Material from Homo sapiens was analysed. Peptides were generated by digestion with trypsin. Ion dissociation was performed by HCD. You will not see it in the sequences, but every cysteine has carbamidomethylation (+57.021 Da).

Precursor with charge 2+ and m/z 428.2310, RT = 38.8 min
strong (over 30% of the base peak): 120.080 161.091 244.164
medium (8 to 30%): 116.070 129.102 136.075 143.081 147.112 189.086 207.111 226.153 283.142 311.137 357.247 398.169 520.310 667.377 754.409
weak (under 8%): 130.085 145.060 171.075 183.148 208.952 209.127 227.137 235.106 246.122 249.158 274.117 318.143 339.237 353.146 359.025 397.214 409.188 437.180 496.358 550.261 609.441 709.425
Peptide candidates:
  TSFYLPK	firm, 99%
PTMs: none
Molecular formula: C42H62N8O11
Calculated monoisotopic mass: 854.4538 Da
Precursor error: -7.4 ppm
Cleavages seen: 6 of 6
Source protein: Ras association domain-containing protein 1 (RASSF1, Q9NS23)
Protein's organism: Homo sapiens
Order not shown by the fragments: none
Matched peaks: F immonium = 120.080, y1-H2O = 129.102, y1-NH3 = 130.085, Y immonium = 136.075, y1 = 147.112, a2 = 161.091, b2-H2O = 171.075, b2 = 189.086, internal SF-CO = 207.111, y2-H2O = 226.153, y2-NH3 = 227.137, internal SF = 235.106, y2 = 244.164, internal FY-CO = 283.142, internal FY = 311.137, b3-H2O = 318.143, y3-H2O = 339.237, y3 = 357.247, internal SFY = 398.169, y4 = 520.310, y5 = 667.377, y6 = 754.409